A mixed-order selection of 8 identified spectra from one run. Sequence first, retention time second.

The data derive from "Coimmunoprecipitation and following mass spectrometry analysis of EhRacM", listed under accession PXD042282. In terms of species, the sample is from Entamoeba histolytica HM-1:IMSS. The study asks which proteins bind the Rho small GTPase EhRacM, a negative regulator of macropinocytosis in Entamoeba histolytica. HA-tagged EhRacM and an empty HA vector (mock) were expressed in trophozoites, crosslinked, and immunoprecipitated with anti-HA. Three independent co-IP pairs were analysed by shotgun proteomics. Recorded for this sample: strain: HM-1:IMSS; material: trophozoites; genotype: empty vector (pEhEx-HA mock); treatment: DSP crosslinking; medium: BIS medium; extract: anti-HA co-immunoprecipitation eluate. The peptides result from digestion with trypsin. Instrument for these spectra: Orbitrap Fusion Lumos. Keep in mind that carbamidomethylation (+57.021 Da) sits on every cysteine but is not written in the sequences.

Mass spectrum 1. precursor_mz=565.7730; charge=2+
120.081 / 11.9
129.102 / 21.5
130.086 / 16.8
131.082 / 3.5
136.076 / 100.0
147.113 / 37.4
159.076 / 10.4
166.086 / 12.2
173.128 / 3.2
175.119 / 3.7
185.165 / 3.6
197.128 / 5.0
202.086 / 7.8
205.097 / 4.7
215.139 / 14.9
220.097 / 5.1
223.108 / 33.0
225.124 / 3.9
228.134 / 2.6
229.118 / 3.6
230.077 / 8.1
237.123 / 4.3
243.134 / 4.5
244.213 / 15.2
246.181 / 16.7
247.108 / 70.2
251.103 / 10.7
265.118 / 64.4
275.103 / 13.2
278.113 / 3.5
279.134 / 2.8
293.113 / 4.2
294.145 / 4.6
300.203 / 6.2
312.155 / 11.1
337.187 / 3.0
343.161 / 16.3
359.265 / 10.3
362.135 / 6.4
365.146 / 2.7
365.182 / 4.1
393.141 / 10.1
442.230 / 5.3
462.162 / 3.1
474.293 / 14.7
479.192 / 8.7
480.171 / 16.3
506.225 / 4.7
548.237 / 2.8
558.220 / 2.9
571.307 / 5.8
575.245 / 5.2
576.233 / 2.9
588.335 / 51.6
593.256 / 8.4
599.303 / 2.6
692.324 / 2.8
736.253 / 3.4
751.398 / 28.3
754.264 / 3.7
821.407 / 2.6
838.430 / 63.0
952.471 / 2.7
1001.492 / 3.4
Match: EYSYNDLVK (very high)
Peak identities:
129.102,y1-18
130.086,y1-17
136.076,Y immonium
147.113,y1
223.108,internal YS-28
229.118,internal DL
230.077,internal ND
246.181,y2
251.103,internal YS
265.118,a2
275.103,b2-18
278.113,internal YN
293.113,b2
343.161,internal NDL
359.265,y3
362.135,b3-18
365.146,internal SYN
393.141,internal YND
442.230,internal NDLV
474.293,y4
480.171,internal SYND
506.225,internal YNDL
571.307,y5-17
588.335,y5
751.398,y6
754.264,b6-18
821.407,y7-17
838.430,y7
1001.492,y8
Elution time: 51.8 minutes

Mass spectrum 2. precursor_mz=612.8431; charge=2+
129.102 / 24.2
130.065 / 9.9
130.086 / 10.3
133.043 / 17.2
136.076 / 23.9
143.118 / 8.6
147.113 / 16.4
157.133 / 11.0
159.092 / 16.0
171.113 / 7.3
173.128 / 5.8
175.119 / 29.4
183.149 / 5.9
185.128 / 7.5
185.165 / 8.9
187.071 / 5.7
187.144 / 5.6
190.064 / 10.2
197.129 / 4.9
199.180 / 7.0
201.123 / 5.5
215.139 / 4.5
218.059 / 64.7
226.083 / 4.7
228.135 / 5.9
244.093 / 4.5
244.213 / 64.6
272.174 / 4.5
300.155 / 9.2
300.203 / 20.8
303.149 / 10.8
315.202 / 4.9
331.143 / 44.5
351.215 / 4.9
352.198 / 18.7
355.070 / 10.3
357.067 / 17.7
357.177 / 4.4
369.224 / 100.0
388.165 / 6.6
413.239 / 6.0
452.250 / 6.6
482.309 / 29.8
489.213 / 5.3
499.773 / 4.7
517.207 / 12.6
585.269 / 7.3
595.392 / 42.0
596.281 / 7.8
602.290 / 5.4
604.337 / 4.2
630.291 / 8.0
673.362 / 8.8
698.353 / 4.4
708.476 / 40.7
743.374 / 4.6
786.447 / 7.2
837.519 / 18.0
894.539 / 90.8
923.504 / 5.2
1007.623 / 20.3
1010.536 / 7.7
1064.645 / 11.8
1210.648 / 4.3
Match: CGLGEILLPPR (very high)
Peak identities:
133.043,a1
143.118,internal GL-28
171.113,internal GL
175.119,y1
187.071,internal GE
190.064,a2
218.059,b2
228.135,internal GLG
272.174,y2
300.155,internal LGE
303.149,a3
331.143,b3
351.215,y3-18
352.198,y3-17
357.177,internal GLGE
369.224,y3
388.165,b4
413.239,internal LGEI
482.309,y4
489.213,a5
517.207,b5
595.392,y5
630.291,b6
708.476,y6
743.374,b7
837.519,y7
894.539,y8
1007.623,y9
1064.645,y10
Elution time: 69.4 minutes

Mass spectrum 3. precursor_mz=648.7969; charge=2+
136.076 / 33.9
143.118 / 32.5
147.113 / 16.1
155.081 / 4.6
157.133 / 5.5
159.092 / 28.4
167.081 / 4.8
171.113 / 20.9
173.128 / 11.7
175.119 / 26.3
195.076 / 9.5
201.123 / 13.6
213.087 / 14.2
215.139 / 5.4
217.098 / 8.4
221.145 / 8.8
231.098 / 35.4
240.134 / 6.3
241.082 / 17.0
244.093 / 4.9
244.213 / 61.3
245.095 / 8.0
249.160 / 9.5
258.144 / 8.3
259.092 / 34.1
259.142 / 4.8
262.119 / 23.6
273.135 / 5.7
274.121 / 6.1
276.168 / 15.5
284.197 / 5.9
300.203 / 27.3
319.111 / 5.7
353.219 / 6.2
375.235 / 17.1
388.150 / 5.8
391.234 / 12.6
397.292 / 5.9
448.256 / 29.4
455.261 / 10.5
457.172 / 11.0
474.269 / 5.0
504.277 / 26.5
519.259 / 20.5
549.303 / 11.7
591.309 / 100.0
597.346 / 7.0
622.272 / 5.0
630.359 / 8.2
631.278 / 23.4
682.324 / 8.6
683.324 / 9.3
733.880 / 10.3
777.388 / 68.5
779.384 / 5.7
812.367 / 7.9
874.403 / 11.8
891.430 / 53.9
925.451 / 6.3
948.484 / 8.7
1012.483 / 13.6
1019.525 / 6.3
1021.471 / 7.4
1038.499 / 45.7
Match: EEFNWSEVTR (very high)
Peak identities:
159.092,W immonium
173.128,internal VT-28
175.119,y1
201.123,internal VT
231.098,a2
241.082,b2-18
259.092,b2
259.142,y2-17
262.119,internal FN
276.168,y2
375.235,y3
388.150,b3-18
504.277,y4
591.309,y5
777.388,y6
874.403,y7-17
891.430,y7
1021.471,y8-17
1038.499,y8
Elution time: 62.3 minutes

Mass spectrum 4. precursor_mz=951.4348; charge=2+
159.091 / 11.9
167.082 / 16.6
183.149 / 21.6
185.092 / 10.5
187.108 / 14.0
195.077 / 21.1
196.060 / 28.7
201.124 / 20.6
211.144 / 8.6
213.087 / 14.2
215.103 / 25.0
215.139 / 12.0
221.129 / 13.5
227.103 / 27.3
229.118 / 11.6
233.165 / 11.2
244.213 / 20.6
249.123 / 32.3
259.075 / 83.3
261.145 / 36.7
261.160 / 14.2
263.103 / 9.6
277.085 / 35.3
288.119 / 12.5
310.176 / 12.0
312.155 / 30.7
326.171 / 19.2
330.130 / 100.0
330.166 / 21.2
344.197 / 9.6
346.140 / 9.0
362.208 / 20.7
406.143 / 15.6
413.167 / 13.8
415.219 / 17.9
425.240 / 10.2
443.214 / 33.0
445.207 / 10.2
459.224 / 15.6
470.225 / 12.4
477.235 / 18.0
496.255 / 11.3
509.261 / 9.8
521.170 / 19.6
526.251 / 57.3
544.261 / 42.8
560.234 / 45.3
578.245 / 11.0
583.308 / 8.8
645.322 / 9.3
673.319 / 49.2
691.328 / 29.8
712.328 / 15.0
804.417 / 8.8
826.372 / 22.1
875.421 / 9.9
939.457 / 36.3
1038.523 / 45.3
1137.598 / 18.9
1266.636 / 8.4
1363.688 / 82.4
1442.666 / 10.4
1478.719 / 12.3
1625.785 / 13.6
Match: EM[+15.9949]FDPEVVLNSEWYK (very high)
Peak identities:
159.091,W immonium
213.087,b2-64
259.075,b2-18
277.085,b2
310.176,y2
326.171,internal PEV
406.143,b3-18
425.240,internal PEVV
496.255,y3
521.170,b4-18
712.328,y5
826.372,y6
939.457,y7
1038.523,y8
1137.598,y9
1266.636,y10
1363.688,y11
1478.719,y12
1625.785,y13
Elution time: 79.5 minutes

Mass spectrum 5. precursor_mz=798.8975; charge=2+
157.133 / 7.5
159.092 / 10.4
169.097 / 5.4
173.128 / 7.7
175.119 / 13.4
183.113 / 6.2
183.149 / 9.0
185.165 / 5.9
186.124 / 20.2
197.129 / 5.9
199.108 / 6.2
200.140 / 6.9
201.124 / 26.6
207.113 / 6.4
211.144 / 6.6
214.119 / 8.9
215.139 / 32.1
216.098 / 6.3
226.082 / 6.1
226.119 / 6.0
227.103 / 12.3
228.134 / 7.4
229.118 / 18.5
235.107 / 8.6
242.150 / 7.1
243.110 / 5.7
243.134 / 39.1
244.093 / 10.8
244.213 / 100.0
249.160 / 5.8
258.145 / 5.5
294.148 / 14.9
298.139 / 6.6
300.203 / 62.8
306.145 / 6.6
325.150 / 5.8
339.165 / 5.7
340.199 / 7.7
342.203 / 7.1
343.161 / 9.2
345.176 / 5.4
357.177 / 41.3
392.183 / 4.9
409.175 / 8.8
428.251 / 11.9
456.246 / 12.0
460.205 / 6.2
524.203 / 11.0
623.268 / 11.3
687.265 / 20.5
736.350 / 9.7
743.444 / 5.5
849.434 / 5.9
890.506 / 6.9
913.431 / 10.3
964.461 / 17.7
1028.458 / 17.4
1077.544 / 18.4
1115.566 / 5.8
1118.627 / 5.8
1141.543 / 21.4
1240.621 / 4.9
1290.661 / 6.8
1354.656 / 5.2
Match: IENVLDILYDDM[+15.9949]K (very high)
Peak identities:
215.139,a2
243.134,b2
294.148,y2
325.150,internal ENV-18
339.165,b3-18
342.203,internal LDI
343.161,internal ENV
345.176,y3-64
357.177,b3
392.183,internal LYD
409.175,y3
428.251,a4
456.246,b4
460.205,y4-64
524.203,y4
623.268,y5-64
687.265,y5
736.350,y6-64
849.434,y7-64
913.431,y7
964.461,y8-64
1028.458,y8
1077.544,y9-64
1141.543,y9
1240.621,y10
1290.661,y11-64
1354.656,y11
Elution time: 82.2 minutes

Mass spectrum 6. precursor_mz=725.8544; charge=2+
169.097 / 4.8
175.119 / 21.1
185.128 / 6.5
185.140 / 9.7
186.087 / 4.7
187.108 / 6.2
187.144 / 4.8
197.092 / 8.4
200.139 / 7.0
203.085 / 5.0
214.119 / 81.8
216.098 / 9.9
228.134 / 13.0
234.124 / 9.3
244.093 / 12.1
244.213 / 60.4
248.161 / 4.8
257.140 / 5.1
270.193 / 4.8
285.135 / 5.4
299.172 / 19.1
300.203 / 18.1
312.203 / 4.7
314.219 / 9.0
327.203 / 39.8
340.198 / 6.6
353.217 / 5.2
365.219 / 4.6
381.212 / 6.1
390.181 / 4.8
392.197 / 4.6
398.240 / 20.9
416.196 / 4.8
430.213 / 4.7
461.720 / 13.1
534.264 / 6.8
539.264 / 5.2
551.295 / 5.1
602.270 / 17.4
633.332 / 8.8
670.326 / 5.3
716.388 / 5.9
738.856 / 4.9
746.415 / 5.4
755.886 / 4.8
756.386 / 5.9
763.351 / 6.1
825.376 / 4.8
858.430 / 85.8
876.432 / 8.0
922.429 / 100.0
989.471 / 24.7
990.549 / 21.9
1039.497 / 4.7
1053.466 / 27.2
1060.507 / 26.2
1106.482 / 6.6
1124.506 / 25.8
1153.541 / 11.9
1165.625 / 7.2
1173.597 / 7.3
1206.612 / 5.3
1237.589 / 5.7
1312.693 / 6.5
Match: VNIAMPSTM[+15.9949]SVER (very high)
Peak identities:
175.119,y1
197.092,b2-17
214.119,b2
299.172,internal NIA
327.203,b3
381.212,b4-17
398.240,b4
430.213,internal NIAM
461.720,y8^2+
825.376,y7
858.430,y8-64
922.429,y8
989.471,y9-64
1053.466,y9
1060.507,y10-64
1124.506,y10
1173.597,y11-64
1237.589,y11
Elution time: 52.7 minutes

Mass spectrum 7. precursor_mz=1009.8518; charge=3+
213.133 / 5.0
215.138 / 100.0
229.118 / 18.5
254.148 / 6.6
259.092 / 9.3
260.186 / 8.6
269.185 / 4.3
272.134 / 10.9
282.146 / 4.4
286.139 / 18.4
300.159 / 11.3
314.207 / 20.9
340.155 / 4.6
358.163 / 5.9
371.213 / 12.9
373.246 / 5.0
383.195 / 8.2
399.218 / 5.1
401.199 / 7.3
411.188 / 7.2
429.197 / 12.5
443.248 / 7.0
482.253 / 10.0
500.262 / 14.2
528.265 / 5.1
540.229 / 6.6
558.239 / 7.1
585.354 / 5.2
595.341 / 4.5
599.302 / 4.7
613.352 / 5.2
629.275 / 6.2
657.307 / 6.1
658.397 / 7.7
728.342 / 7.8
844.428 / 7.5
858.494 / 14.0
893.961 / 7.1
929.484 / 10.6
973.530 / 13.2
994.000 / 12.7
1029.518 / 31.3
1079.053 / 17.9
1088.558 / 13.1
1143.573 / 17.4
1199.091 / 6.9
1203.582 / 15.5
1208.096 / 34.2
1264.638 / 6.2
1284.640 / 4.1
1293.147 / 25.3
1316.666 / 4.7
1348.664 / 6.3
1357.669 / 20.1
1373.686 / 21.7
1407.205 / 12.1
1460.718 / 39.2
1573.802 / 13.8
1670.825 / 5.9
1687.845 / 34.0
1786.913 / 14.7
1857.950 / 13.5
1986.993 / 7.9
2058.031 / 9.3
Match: TLVEGIEEVAEAVNLSGIDDDAERELLK (very high)
Peak identities:
215.138,b2
229.118,internal VE
259.092,internal EE
286.139,internal VEG
314.207,b3
358.163,internal EEV
429.197,internal EGIE
443.248,b4
595.341,b6-18
613.352,b6
844.428,y15^2+
893.961,y16^2+
929.484,y17^2+
973.530,y8
994.000,y18^2+
1029.518,y19^2+
1079.053,y20^2+
1088.558,y9
1143.573,y21^2+
1199.091,y22-18^2+
1203.582,y10
1208.096,y22^2+
1264.638,y23^2+
1284.640,y24-17^2+
1293.147,y24^2+
1316.666,y11
1348.664,y25-18^2+
1357.669,y25^2+
1373.686,y12
1407.205,y26^2+
1460.718,y13
1573.802,y14
1670.825,y15-17
1687.845,y15
1786.913,y16
1857.950,y17
1986.993,y18
2058.031,y19
Elution time: 89.8 minutes

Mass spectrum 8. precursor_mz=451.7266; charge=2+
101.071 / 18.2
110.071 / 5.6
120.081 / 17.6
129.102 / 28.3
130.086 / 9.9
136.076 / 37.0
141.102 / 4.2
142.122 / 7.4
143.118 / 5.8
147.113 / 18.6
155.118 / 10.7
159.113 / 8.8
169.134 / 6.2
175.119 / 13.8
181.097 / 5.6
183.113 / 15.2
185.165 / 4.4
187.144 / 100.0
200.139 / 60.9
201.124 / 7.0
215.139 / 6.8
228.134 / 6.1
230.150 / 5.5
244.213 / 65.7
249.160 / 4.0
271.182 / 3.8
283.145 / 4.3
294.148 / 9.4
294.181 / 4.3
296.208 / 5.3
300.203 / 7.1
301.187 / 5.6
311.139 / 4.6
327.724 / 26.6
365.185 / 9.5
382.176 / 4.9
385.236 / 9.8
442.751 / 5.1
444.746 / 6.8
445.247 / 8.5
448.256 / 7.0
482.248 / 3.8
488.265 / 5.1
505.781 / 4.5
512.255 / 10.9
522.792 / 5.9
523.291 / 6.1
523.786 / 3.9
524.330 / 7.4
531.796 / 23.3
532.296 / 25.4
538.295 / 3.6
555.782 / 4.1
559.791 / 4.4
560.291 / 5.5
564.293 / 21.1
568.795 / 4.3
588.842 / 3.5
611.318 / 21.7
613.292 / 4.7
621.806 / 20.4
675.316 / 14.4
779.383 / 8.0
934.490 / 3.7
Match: NIYFAM[+15.9949]K (very high)
Peak identities:
120.081,F immonium
129.102,y1-18
130.086,y1-17
136.076,Y immonium
147.113,y1
200.139,a2
228.134,b2
230.150,y2-64
294.148,y2
301.187,y3-64
365.185,y3
382.176,internal YFA
448.256,y4-64
512.255,y4
611.318,y5-64
675.316,y5
Elution time: 43.1 minutes